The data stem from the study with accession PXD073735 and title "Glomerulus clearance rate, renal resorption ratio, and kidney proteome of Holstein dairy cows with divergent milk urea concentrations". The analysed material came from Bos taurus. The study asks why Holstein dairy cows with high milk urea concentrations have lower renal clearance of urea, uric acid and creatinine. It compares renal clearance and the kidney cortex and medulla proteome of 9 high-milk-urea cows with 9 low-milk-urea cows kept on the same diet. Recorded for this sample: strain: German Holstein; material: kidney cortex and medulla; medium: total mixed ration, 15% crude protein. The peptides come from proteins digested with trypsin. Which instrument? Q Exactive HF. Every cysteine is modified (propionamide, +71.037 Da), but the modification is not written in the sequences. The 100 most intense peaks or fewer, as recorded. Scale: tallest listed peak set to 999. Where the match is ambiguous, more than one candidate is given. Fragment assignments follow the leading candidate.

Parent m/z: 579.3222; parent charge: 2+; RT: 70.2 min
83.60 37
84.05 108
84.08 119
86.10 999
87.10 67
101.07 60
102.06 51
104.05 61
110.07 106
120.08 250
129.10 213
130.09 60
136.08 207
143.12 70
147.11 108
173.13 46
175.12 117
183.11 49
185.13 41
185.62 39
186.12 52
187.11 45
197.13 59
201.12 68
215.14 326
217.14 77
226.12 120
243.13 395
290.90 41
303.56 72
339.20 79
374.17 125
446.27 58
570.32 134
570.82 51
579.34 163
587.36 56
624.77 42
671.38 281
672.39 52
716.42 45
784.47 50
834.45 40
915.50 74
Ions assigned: 147.11 y1; 446.27 y3; 671.38 y5; 784.47 y6; 915.50 y7; 243.13 b2; 374.17 b3; 129.10 y1-H2O; 130.09 y1-NH3; 215.14 a2; 570.32 p-H2O^2; 226.12 int PQ; 339.20 int IPQ; 84.05 immonium E-H2O; 84.08 immonium K-NH3; 86.10 immonium L/I; 101.07 immonium Q; 102.06 immonium E; 104.05 immonium M; 87.10 immonium L/I iso1; 570.82 p-H2O^2 iso1; 672.39 y5 iso1
Peptide: LEMIPQIWK - very strong, 99%
Mods: none
Molecular formula: C55H88N12O13S
Error: -1.4 ppm
Share of listed intensity explained: 68%
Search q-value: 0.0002
Protein match: Small ribosomal subunit protein mS39 (PTCD3, Q2KI62)
Residues: 509-517
Organism: Bos taurus